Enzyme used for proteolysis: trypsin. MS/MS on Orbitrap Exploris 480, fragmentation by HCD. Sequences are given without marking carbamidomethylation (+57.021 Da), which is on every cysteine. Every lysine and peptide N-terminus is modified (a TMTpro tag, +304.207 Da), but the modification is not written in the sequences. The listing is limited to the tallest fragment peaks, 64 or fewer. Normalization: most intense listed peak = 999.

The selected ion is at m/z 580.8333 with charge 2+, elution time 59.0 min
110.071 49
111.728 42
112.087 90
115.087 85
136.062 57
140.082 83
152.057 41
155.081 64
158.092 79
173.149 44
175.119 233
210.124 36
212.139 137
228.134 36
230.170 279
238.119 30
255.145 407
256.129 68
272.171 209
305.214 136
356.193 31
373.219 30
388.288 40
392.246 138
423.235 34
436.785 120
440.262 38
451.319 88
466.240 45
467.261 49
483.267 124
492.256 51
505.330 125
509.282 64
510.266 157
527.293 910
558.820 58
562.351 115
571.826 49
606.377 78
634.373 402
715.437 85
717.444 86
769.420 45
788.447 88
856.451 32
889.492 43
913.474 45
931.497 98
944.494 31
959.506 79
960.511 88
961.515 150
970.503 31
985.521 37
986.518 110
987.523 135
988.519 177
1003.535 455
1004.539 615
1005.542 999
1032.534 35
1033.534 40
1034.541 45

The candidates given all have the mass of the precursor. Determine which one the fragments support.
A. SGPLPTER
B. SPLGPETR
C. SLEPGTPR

Option C, SLEPGTPR. b and y ions that find a matching peak: 3 for A, 3 for B and 10 for C.

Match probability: 99%
Explained peaks:
112.087: imm(R-NH3)
158.092: y1-NH3+
175.119: y1+
238.119: PGT-H2O internal
255.145: y2-NH3+
256.129: PGT internal
272.171: y2+
305.214: tag ion
356.193: y3-NH3+
373.219: y3+
392.246: b1+
505.330: b2+
509.282: y5-H2O+
510.266: y5-NH3+
527.293: y5+
571.826: p-H2O++
606.377: a3+
634.373: b3+
769.420: y7+
788.447: b5+
889.492: b6+